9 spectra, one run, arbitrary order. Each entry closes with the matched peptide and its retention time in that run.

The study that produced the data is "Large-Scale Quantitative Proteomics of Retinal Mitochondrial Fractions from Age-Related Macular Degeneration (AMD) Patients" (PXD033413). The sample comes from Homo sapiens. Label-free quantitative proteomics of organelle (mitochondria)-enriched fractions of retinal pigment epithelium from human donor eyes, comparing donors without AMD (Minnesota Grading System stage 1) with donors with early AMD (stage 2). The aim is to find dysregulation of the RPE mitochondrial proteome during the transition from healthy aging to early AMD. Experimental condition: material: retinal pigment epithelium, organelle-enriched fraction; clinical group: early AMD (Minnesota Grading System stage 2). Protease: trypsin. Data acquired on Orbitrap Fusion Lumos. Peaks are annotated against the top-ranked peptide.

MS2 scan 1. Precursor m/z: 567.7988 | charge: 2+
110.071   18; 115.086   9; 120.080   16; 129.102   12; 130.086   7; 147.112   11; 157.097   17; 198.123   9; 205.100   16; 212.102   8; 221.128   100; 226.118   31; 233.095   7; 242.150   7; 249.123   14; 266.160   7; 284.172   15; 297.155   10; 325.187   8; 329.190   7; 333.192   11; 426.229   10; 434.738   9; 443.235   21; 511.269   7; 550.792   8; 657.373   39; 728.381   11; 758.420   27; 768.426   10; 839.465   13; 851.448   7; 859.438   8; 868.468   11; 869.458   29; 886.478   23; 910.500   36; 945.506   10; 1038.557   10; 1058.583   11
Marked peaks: immonium F = 120.08, y1-18 = 129.10, y1-17 = 130.09, y1 = 147.11, int(PN) = 212.10, a2 = 221.13, b2 = 249.12, int(PNL) = 325.19, y5^2 = 329.19, y2 = 333.19, y7-18^2 = 434.74, int(PNLW) = 511.27, y5 = 657.37, y6 = 758.42, y7-18 = 868.47, y7-17 = 869.46, y7 = 886.48
Assignment: TFQTPNLWK
Assignment confidence: near certain
Competing matches: -
RT: 75.2 min

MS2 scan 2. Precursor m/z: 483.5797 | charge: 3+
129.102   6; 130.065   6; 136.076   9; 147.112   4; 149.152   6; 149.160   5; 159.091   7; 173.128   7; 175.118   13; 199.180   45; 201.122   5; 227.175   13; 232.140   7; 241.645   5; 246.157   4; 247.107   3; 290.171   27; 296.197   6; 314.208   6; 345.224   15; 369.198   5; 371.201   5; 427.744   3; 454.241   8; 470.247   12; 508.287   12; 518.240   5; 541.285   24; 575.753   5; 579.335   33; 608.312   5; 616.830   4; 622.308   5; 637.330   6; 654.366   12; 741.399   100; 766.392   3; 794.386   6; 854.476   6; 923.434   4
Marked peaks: immonium Y = 136.08, immonium W = 159.09, y1 = 175.12, y2 = 232.14, y3 = 345.22, b4-18 = 454.24, y4 = 508.29, b6-18 = 608.31, y10^2 = 616.83, y5 = 637.33, b7-18 = 794.39, b8-18 = 923.43
Assignment: ESVRPGWEYIGR
Assignment confidence: near certain
Competing matches: -
RT: 51.5 min

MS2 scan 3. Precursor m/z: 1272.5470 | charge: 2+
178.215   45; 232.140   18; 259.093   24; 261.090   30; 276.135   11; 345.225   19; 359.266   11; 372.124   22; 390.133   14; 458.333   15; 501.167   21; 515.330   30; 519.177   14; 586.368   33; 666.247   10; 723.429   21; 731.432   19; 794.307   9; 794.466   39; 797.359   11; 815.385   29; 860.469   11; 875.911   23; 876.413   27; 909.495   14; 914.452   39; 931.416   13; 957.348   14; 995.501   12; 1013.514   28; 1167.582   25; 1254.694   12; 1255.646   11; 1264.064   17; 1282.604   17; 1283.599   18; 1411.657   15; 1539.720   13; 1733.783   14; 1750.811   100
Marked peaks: y2 = 232.14, b2 = 259.09, int(EM) = 261.09, int(FQ) = 276.14, y3 = 345.23, b3-18 = 372.12, b3 = 390.13, b4-18 = 501.17, y5 = 515.33, b4 = 519.18, y6 = 586.37, b5 = 666.25, y7 = 723.43, b6 = 794.31, y8 = 794.47, y16^2 = 875.91, y16^2+i = 876.41, y9 = 909.50, y17-17^2 = 931.42, y11 = 1167.58, y12 = 1282.60, y12+i = 1283.60, y13 = 1411.66, y14 = 1539.72, y16-17 = 1733.78, y16 = 1750.81
Assignment: EEMEFQPNQEDEEDAHAGIIGR
Assignment confidence: near certain
Competing matches: -
RT: 62.1 min

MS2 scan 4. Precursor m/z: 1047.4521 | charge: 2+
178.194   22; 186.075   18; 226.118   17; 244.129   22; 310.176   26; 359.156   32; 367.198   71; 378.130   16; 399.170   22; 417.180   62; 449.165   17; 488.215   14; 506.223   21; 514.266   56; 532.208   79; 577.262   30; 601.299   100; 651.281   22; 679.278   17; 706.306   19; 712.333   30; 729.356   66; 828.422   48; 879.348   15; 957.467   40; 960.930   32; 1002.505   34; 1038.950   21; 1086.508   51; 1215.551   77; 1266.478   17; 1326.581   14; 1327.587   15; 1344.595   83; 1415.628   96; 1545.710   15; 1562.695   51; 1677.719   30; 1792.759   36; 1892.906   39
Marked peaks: int(KD) = 244.13, y2 = 310.18, int(KDD) = 359.16, y3 = 367.20, int(DDF) = 378.13, b3-18 = 399.17, b3 = 417.18, int(DDFA) = 449.17, int(KDDF) = 506.22, y4 = 514.27, b4 = 532.21, y5 = 601.30, a5 = 651.28, b5 = 679.28, y6-17 = 712.33, y6 = 729.36, y7 = 828.42, b7 = 879.35, y8 = 957.47, y16^2 = 960.93, p-17^2 = 1038.95, y9 = 1086.51, y10 = 1215.55, b10 = 1266.48, y11-18 = 1326.58, y11-18+i = 1327.59, y11 = 1344.60, y12 = 1415.63, y13 = 1562.70, y14 = 1677.72, y15 = 1792.76
Assignment: [+42.0106]-MKDDFAEEEEVQSFGYK
Assignment confidence: near certain
Competing matches: -
RT: 92.8 min

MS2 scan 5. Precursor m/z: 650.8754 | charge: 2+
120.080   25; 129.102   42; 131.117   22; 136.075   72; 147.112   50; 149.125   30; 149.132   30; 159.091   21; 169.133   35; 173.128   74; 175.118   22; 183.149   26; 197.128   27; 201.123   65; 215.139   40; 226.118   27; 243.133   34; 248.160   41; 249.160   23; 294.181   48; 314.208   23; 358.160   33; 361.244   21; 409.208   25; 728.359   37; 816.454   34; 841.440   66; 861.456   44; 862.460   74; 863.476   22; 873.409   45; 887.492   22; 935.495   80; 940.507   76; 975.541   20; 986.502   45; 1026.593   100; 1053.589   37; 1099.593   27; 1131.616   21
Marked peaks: y1-18 = 129.10, y1 = 147.11, y2 = 248.16, int(VLT) = 314.21, y3 = 361.24, b6 = 728.36, b7 = 841.44, b8 = 940.51, b9 = 1053.59
Assignment: DRLDDIIVLTK
Assignment confidence: near certain
Competing matches: -
RT: 83.3 min

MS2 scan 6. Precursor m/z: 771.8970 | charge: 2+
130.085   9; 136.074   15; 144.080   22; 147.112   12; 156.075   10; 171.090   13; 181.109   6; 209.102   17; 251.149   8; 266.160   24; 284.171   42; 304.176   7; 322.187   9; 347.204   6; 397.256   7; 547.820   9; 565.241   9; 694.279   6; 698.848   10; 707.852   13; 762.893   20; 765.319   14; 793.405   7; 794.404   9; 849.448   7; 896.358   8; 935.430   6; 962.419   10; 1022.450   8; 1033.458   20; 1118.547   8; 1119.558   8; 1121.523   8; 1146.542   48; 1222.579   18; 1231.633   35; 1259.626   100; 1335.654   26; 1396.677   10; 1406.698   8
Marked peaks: y1-17 = 130.09, y1 = 147.11, int(LH) = 251.15, y2-18 = 266.16, y2 = 284.17, y6-17^2 = 347.20, y3 = 397.26, y9^2 = 547.82, b12^2 = 698.85, p-18^2 = 762.89, b8 = 962.42, b9 = 1033.46, a10 = 1118.55, a10+i = 1119.56, b10 = 1146.54, a11 = 1231.63, b11 = 1259.63, b12 = 1396.68
Assignment: GFEDDRIEALLHK
Assignment confidence: near certain
Competing matches: -
RT: 68.7 min

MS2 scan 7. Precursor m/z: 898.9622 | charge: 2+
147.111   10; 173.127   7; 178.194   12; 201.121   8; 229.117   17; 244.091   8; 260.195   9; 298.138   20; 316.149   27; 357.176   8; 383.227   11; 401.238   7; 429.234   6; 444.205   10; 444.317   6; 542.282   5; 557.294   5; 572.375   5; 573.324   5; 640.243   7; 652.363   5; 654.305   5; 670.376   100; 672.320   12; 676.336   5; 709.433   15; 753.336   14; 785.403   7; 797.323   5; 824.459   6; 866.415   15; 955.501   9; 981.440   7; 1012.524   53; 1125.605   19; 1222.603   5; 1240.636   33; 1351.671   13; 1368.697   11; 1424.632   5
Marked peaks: y1 = 147.11, a2 = 201.12, b2 = 229.12, int(QD) = 244.09, y2 = 260.20, b3-18 = 298.14, b3 = 316.15, int(LQD) = 357.18, a4 = 401.24, b4 = 429.23, int(DSLQ) = 444.21, y4 = 444.32, b5 = 557.29, y5 = 572.38, b6-18 = 654.31, b6 = 672.32, y12-17^2 = 676.34, y6 = 709.43, b7 = 785.40, y7 = 824.46, y8 = 955.50, y9 = 1012.52, y10 = 1125.61, y11-18 = 1222.60, y11 = 1240.64, y12-17 = 1351.67, y12 = 1368.70, b13 = 1424.63
Assignment: LDSLQDIGMDHQALLK
Assignment confidence: near certain
Competing matches: -
RT: 82.2 min

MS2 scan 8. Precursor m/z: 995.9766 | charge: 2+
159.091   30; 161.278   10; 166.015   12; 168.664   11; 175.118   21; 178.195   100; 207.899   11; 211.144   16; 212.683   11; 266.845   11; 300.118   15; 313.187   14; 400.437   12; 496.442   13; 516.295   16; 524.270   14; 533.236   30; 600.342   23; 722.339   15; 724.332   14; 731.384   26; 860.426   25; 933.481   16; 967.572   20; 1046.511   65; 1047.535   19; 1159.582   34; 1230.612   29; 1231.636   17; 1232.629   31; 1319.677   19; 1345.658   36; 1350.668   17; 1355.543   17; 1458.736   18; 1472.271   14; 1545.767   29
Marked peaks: immonium W = 159.09, y1 = 175.12, y5 = 600.34, y6 = 731.38, y7 = 860.43, y8 = 1046.51, y9 = 1159.58, y10 = 1230.61, y11 = 1345.66, y12 = 1458.74, y13 = 1545.77
Assignment: GMWASLDALWEMPAEKR
Assignment confidence: near certain
Competing matches: -
RT: 137.0 min

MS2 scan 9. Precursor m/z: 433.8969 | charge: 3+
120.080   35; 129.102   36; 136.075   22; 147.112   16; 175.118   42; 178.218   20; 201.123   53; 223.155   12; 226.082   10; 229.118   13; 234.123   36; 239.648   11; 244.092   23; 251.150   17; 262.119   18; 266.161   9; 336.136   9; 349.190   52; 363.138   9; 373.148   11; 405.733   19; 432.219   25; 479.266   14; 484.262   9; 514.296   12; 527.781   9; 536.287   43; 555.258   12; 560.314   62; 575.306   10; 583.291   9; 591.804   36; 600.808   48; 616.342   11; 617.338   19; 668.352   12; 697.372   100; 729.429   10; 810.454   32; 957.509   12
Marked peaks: immonium F = 120.08, y1 = 175.12, a2 = 201.12, int(IH-28) = 223.16, int(EN-18) = 226.08, b2 = 229.12, int(NF-28) = 234.12, int(EN) = 244.09, int(IH) = 251.15, int(NF) = 262.12, int(HK) = 266.16, y5^2 = 349.19, y6^2 = 405.73, y3 = 432.22, y7^2 = 479.27, y8^2 = 536.29, y4 = 560.31, y9-18^2 = 591.80, y9^2 = 600.81, y5 = 697.37, y6 = 810.45
Assignment: VENFIHKQER
Assignment confidence: near certain
Competing matches: -
RT: 24.6 min